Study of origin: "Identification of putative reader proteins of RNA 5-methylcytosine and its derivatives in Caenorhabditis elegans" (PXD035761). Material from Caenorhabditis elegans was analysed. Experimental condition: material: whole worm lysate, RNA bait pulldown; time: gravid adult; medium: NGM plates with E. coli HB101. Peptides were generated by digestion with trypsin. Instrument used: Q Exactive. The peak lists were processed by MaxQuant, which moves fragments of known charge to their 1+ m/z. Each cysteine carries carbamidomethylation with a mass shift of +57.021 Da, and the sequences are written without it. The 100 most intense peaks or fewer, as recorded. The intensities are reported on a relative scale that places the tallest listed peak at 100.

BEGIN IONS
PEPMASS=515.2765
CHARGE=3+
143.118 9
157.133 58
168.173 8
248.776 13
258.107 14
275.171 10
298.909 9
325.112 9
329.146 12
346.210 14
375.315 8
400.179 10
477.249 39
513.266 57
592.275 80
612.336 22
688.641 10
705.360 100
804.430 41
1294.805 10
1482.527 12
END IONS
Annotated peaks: a2 157.133; QE internal 258.107; y2 275.171; QEA internal 329.146; y3 346.210; y4 477.249; b5 513.266; y5 592.275; b6 612.336; y6 705.360; y7 804.430
Proposed peptide: ALQEAVQVLDMAQK (0.99)
Formula: C66H114N18O22S; Theoretical neutral mass: 1542.8076 Da; Precursor error: +0.1 ppm; Share of listed intensity explained: 82%; Backbone bonds with an ion: 8 of 13; From protein: Mediator of RNA polymerase II transcription subunit 17 (mdt-17, Q9NAL4); Species: Caenorhabditis elegans; Order not shown by the fragments: A1-A5, Q13-K14